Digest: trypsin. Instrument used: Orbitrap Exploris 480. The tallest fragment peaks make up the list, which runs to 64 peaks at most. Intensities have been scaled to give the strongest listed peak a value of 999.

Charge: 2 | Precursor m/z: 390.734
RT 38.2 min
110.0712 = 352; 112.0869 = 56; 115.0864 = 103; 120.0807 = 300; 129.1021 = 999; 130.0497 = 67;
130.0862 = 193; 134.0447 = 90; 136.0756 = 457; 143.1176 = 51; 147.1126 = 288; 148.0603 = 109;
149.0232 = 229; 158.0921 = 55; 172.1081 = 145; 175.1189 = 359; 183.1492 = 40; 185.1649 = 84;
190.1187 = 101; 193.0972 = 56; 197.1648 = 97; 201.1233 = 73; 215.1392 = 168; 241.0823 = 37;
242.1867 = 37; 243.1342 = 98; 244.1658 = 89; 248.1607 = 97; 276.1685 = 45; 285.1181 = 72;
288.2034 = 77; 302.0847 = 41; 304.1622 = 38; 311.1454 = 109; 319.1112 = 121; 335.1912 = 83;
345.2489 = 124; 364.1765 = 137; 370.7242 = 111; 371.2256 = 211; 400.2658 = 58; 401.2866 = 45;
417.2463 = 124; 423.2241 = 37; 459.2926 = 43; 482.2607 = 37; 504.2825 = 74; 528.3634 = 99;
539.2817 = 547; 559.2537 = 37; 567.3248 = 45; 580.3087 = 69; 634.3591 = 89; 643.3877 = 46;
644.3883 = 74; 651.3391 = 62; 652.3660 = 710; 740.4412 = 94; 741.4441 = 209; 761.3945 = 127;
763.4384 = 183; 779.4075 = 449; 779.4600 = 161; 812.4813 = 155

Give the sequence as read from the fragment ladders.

In neutral form, the 2+ precursor at m/z 390.734 has a mass of 779.453 Da.

From a start of water plus a proton (19.018), the y ions read from the C-terminal end:
y1 147.1126: +128.0948 = K
y2 248.1607: +101.0481 = T
y3 335.1912: +87.0305 = S
y4 482.2607: +147.0695 = F
y5 539.2817: +57.0210 = G
y6 652.3660: +113.0843 = L/I
Whole peptide (MH+) minus the last y ion: 128.09 = K

b ladder, read from the N-terminal end, beginning with a proton (1.007):
b2 242.1867: +241.1794 = possibly K + L/I (order not shown)
b(n) 634.3591: +392.1724 = a gap (residues unknown)
Last b ion to whole peptide (MH+, less water): 128.09 = K

The matching peptide is KLGFSTK; 779.454 Da is its calculated mass. The ladders do not distinguish L from I.

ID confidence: 99%
Explained peaks:
y1-H2O: 129.1021
y6: 652.3660
y5: 539.2817
imm F: 120.0807
y1: 147.1126
y1-NH3: 130.0862
y2: 248.1607
b6: 634.3591
y3: 335.1912
b2: 242.1867
y4: 482.2607